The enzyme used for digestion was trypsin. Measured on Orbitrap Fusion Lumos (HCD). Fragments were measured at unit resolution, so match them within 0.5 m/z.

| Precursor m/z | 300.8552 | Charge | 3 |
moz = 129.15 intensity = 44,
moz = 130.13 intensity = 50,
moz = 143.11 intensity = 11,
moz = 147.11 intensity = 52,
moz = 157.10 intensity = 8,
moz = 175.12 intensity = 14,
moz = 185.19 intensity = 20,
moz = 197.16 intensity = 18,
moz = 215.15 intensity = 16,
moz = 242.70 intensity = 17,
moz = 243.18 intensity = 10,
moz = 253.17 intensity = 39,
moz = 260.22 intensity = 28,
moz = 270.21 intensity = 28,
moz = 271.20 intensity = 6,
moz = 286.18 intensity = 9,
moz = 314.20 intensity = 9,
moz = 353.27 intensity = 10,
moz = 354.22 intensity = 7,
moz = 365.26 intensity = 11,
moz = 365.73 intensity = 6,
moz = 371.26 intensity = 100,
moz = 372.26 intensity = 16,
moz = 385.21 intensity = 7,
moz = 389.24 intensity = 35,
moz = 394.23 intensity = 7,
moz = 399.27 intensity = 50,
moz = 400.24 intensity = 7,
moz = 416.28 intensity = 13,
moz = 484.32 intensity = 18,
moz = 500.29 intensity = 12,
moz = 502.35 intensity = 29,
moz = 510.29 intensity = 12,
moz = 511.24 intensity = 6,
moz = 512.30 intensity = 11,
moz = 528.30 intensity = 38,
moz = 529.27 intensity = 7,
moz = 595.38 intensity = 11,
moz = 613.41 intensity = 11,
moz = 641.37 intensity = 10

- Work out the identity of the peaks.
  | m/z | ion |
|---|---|
| 147.11 | y1 |
| 260.22 | y2 |
| 389.24 | y3 |
| 502.35 | y4 |
| 394.23 | y6(2+) |
| 270.21 | b2 |
| 399.27 | b3 |
| 512.30 | b4 |
| 641.37 | b5 |
| 129.15 | y1-H2O |
| 130.13 | y1-NH3 |
| 242.70 | y4-H2O(2+) |
| 385.21 | y6-H2O(2+) |
| 253.17 | b2-NH3 |
| 371.26 | a3 |
| 484.32 | y4-H2O or a4 |
| 613.41 | y5-H2O or a5 |
| 400.24 | b3 13C |

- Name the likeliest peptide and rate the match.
  LREIELK, probability 90% or EEIIRLK, probability 5%
The fragments do not clearly separate these candidates.

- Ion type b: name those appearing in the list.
  b2, b3, b4 and b5.

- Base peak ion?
  The annotation at m/z 371.26 is a3, which stands for the first 3 residues (LRE), charge 1+, minus CO.

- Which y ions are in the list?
  y1, y2, y3, y4 and y6.